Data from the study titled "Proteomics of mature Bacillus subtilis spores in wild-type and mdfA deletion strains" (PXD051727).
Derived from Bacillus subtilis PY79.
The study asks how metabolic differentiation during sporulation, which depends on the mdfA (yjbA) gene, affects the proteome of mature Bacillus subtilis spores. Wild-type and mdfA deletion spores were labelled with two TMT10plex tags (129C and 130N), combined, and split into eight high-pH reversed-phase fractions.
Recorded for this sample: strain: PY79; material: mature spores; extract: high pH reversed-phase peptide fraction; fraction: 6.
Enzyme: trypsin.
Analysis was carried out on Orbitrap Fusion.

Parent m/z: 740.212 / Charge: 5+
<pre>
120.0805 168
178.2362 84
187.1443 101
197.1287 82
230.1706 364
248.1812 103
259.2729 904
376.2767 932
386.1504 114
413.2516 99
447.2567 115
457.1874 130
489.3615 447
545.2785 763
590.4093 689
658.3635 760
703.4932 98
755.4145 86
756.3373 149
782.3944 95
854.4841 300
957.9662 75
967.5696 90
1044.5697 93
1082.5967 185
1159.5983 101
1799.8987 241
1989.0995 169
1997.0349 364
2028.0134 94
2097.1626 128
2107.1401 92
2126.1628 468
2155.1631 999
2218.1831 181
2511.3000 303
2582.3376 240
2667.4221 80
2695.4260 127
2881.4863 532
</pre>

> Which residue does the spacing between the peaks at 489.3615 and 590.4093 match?
The gap is 101.0478, which matches threonine (T), residue mass 101.0477.

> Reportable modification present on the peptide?
Modified: yes (a TMT 6/10/11-plex tag on the N-terminus, deamidation on N8, a TMT 6/10/11-plex tag on K13, carbamidomethylation on C17 and a TMT 6/10/11-plex tag on K27).

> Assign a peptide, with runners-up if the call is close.
[+229.1629]-EADIPVIN[+0.9840]GLTDK[+229.1629]YHPC[+57.0215]QALADLLTIK[+229.1629]
How sure: 98%
Alternatives: n/a

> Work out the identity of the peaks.
197.1287: internal PV, 230.1706: tag ion, 376.2767: y(1)+, 386.1504: internal PC[+57.0215]Q, 457.1874: internal PC[+57.0215]QA, 489.3615: y(2)+, 545.2785: b(3)+, 590.4093: y(3)+, 658.3635: b(4)+, 703.4932: y(4)+, 755.4145: b(5)+, 854.4841: b(6)+, 967.5696: b(7)+, 1082.5967: b(8)+, 1989.0995: b(14)+, 2126.1628: b(15)+, 2511.3000: b(18)+, 2582.3376: b(19)+, 2667.4221: a(20)+, 2695.4260: b(20)+, 2881.4863: b(22)+

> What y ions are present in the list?
y1, y2, y3 and y4.

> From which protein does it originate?
Ornithine carbamoyltransferase (argF, P18186), residues 121 to 147.

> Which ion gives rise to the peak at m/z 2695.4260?
The signal at m/z 2695.4260 corresponds to b(20)+, namely the first 20 residues (EADIPVINGLTDKYHPCQAL), charge 1+.